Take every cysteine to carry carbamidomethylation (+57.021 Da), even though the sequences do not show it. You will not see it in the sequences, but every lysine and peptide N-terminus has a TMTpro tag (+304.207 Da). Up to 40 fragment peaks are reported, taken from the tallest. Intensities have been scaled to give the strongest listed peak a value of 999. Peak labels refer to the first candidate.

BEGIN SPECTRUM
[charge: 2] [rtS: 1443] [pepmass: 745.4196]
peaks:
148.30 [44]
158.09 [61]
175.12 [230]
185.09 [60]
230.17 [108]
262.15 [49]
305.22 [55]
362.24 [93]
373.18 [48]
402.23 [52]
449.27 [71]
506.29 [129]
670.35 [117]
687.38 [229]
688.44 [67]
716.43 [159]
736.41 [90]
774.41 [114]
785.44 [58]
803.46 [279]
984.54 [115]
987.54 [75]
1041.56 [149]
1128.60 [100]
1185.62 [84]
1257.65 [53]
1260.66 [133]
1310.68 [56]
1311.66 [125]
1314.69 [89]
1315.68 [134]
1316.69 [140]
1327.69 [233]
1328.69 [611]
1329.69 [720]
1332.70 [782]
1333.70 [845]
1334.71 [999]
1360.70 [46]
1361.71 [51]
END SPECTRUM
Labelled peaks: y1-NH3 (158.09); y1 (175.12); y2 (262.15); whole tag (305.22); b1 (362.24); y3-NH3 (373.18); b2 (449.27); b3 (506.29); y6-NH3 (670.35); y6 (687.38); b5 (716.43); precursor-H2O²⁺ (736.41); y7 (774.41); b6-H2O (785.44); b6 (803.46); y9 (984.54); b8 (987.54); y10 (1041.56); y11 (1128.60)
Top hit: GSGPLSPSIQSR
ID confidence: near certain
PTMs: only the fixed ones; Error: +1.7 ppm; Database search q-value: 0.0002; Protein's organism: Homo sapiens; Measured neutral mass: 1488.825 Da

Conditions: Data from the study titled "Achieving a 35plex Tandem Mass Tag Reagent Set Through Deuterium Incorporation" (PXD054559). Sample: Homo sapiens. The protease here was trypsin. The peptide ions were fragmented by HCD.